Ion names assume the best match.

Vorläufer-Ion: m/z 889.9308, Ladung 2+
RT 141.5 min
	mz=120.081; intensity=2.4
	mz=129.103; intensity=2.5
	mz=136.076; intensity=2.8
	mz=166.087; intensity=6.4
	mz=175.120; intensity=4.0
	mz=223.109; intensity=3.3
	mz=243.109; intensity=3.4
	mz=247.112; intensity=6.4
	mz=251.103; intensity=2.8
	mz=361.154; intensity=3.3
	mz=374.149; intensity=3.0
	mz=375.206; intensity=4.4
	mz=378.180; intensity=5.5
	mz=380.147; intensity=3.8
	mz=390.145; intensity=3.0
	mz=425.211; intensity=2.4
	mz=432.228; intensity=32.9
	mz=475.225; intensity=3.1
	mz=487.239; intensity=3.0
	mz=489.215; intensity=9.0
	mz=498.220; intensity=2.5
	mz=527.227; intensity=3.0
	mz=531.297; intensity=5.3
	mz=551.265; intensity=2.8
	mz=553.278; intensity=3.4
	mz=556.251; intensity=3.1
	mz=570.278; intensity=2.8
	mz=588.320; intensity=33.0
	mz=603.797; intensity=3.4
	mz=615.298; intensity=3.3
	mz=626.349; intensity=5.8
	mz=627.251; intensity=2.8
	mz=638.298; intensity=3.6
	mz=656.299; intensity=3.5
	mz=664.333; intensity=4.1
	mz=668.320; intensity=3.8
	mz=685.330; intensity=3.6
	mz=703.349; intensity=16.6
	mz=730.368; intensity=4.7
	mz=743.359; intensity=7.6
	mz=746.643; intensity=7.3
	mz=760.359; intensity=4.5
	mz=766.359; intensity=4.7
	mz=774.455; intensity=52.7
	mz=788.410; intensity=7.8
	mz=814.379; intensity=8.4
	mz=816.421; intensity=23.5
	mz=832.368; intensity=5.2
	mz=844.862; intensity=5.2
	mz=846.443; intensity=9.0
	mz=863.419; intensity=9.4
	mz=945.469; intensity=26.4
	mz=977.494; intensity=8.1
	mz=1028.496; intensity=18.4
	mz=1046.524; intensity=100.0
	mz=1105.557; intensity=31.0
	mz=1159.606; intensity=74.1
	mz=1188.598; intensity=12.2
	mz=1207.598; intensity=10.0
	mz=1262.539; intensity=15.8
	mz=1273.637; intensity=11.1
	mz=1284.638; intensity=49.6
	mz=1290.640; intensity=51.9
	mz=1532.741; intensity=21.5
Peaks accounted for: {"375.206": "y3", "432.228": "y4", "531.297": "y5", "588.320": "y6", "703.349": "y7", "816.421": "y8", "945.469": "y9", "1046.524": "y10", "1159.606": "y11", "1290.640": "y12", "1532.741": "y14", "247.112": "b2", "361.154": "b3", "489.215": "b4", "129.103": "y1-H2O", "685.330": "y7-H2O", "1028.496": "y10-H2O", "1273.637": "y12-NH3", "243.109": "int NQ", "374.149": "int NQM", "390.145": "int M[+15.9949]NQ", "475.225": "int MLTE"}
Proposed sequence: VM[+15.9949]NQMLTEIDGVGPMK
Match probability: 0.99
Elemental formula: C74H127N19O25S3; Calculated mass: 1777.8413 Da; Share of listed intensity explained: 58%; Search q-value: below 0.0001

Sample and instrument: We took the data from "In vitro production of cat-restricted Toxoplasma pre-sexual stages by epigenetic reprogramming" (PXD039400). Species in the dataset: Homo sapiens and Toxoplasma gondii RH. Conditions of this sample: strain: RH AP2XII-1 mAID / AP2XI-2 mAID; material: infected human foreskin fibroblast cells; genotype: AP2XII-1 and AP2XI-2 conditional double knockdown (auxin-inducible degron); treatment: indole-3-acetic acid (AP2 depletion); time: 48 h; medium: DMEM with 10% fetal bovine serum. The sample was digested using trypsin. Spectra were acquired on Q Exactive HF.